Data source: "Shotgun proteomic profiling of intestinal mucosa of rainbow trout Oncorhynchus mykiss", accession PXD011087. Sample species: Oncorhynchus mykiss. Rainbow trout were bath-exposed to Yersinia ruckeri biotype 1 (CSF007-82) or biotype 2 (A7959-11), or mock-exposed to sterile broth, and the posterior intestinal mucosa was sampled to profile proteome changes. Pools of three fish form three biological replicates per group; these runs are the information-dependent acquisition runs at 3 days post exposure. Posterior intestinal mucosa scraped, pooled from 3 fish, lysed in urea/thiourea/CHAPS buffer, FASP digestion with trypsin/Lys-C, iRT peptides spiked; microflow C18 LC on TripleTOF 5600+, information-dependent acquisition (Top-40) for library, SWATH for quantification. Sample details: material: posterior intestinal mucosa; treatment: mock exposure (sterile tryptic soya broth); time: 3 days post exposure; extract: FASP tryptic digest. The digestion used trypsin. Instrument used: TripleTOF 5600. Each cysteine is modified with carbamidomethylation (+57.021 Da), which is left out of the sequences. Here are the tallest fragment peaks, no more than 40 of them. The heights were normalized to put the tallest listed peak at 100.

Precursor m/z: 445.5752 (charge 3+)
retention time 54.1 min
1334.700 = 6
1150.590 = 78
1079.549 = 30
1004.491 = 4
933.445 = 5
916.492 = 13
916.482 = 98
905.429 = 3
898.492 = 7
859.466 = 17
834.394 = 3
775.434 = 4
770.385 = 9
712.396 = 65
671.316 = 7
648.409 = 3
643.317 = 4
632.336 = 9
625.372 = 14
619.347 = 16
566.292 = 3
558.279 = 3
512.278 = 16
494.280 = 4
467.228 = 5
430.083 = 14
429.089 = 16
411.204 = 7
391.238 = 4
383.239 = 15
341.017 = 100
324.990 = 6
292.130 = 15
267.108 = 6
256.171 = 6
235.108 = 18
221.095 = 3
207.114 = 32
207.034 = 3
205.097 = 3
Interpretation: ALAYGFSLEHVK
Reliability: almost certain
Chemical formula: C63H95N15O17; Calculated mass: 1333.7030 Da; Matched intensity: 53%; Backbone bonds with an ion: 9 of 11; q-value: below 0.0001
Interpreted peaks: y3 +HVK (383.239); y4 +E (512.278); y5 +L (625.372); y6 +S (712.396); y7 +F (859.466); y8 +G (916.492); y9 +Y (1079.549); y10 +A (1150.590); y11++ +L (632.336); b3 +ALA (256.171); y4-H2O (494.280); y8-H2O (898.492); prec (1334.700); int. GF (205.097); int. AY-CO (207.114); int. AY (235.108); int. EH (267.108); int. AYG (292.130)